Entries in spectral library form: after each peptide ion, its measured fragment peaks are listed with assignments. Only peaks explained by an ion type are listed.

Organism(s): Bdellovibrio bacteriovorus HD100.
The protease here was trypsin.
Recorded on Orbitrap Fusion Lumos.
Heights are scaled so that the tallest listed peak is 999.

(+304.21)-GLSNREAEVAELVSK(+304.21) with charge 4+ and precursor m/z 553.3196
BEGIN PEAKS
> m/z: 305.213 | RelativeIntensity: 67 | ion: tag ion
> m/z: 451.319 | RelativeIntensity: 999 | ion: y1
> m/z: 475.321 | RelativeIntensity: 116 | ion: b2
> m/z: 525.335 | RelativeIntensity: 85 | ion: y7(2+)
> m/z: 538.350 | RelativeIntensity: 514 | ion: y2
> m/z: 581.310 | RelativeIntensity: 273 | ion: b8(2+)
> m/z: 630.844 | RelativeIntensity: 214 | ion: b9(2+)
> m/z: 637.417 | RelativeIntensity: 89 | ion: y3
> m/z: 666.364 | RelativeIntensity: 293 | ion: b10(2+)
> m/z: 730.885 | RelativeIntensity: 841 | ion: b11(2+)
> m/z: 787.424 | RelativeIntensity: 185 | ion: b12(2+)
END PEAKS
Assignment confidence: confident

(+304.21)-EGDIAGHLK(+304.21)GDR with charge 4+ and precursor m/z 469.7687
BEGIN PEAKS
> m/z: 305.215 | RelativeIntensity: 280 | ion: tag ion
> m/z: 343.877 | RelativeIntensity: 109 | ion: y6(3+)
> m/z: 390.240 | RelativeIntensity: 193 | ion: y4(2+)
> m/z: 446.780 | RelativeIntensity: 281 | ion: y5(2+)
> m/z: 543.821 | RelativeIntensity: 421 | ion: y7(2+)
> m/z: 579.336 | RelativeIntensity: 421 | ion: y8(2+)
> m/z: 606.304 | RelativeIntensity: 999 | ion: b3
> m/z: 719.387 | RelativeIntensity: 192 | ion: b4
> m/z: 847.447 | RelativeIntensity: 163 | ion: b6
END PEAKS
Assignment confidence: confident